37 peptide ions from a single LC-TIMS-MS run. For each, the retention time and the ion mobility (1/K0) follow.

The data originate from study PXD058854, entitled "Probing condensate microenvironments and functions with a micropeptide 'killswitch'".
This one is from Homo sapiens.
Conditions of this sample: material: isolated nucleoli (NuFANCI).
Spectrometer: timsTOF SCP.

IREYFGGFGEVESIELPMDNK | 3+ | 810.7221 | 49.7 min | 0.942
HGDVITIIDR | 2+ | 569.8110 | 29.1 min | 0.867
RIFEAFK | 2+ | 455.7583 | 24.9 min | 0.847
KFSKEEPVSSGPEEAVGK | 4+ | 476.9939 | 16.3 min | 0.795
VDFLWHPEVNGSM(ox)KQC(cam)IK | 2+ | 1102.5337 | 41.7 min | 1.240
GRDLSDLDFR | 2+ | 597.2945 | 28.1 min | 0.905
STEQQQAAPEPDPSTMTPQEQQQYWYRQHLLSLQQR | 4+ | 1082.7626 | 38.2 min | 0.975
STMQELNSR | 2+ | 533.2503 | 14.8 min | 0.830
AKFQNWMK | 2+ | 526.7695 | 22.4 min | 0.846
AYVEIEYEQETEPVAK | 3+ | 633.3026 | 32.4 min | 0.867
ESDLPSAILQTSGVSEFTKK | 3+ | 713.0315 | 44.6 min | 0.952
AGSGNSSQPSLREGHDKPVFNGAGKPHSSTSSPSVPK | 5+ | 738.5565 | 17.6 min | 0.967
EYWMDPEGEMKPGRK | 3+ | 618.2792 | 28.5 min | 0.797
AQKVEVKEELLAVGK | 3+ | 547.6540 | 27.3 min | 0.816
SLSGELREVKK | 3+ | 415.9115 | 16.8 min | 0.696
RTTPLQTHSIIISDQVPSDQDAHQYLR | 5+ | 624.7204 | 34.1 min | 0.909
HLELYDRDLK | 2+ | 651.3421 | 22.5 min | 0.963
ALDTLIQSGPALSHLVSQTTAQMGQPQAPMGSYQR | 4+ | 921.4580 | 53.8 min | 0.964
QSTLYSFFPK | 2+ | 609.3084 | 43.7 min | 0.911
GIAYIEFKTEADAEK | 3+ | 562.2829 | 33.0 min | 0.839
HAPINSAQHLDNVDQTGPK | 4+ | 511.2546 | 16.8 min | 0.788
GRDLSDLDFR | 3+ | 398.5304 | 28.1 min | 0.693
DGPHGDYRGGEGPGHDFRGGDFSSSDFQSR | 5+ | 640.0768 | 24.4 min | 0.906
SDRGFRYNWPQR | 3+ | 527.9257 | 23.4 min | 0.815
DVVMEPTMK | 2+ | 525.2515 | 25.2 min | 0.835
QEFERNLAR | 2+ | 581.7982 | 15.1 min | 0.881
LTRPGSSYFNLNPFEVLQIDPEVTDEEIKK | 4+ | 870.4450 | 58.9 min | 1.027
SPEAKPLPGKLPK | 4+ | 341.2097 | 17.1 min | 0.709
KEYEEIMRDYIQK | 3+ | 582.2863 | 30.2 min | 0.828
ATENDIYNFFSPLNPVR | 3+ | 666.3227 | 55.8 min | 0.870
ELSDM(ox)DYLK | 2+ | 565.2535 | 31.6 min | 0.894
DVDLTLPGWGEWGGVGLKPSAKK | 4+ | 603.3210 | 50.9 min | 0.837
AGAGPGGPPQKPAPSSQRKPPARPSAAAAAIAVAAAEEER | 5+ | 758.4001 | 29.7 min | 0.944
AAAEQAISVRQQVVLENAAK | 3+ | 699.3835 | 29.9 min | 0.940
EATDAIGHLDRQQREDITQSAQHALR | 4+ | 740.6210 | 28.3 min | 0.949
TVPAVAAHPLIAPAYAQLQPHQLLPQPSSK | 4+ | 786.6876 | 44.9 min | 1.001
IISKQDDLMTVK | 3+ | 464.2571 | 30.8 min | 0.749